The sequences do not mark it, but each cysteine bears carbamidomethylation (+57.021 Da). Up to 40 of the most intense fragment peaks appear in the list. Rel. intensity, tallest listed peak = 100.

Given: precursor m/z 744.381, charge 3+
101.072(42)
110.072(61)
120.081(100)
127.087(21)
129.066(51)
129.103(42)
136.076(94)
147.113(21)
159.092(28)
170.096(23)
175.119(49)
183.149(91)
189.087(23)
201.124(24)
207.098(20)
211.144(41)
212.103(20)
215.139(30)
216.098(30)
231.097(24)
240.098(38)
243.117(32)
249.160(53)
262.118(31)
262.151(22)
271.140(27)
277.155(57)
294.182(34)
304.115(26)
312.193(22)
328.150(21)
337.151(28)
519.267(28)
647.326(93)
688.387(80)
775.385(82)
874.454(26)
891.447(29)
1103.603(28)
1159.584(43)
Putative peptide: [Gln->pyro-Glu]-QQPLTELAAHGDLVQGAAWSR 99%
Theoretical neutral mass: 2230.1131 Da; Matched intensity: 39%
Fragment matches: [(101.072, "immonium Q"), (110.072, "immonium H"), (159.092, "immonium W"), (175.119, "y1"), (212.103, "a2"), (240.098, "b2"), (262.151, "y2"), (294.182, "internal PLT-H2O"), (312.193, "internal PLT"), (337.151, "b3"), (519.267, "y4"), (647.326, "y6"), (775.385, "y7"), (874.454, "y8"), (891.447, "y17^2"), (1159.584, "y11")]

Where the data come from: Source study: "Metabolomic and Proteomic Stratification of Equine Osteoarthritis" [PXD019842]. The sample was prepared from Equus caballus. Experimental condition: material: synovial fluid; extract: ProteoMiner depleted. The peptides result from digestion with trypsin. The instrument used was Q Exactive.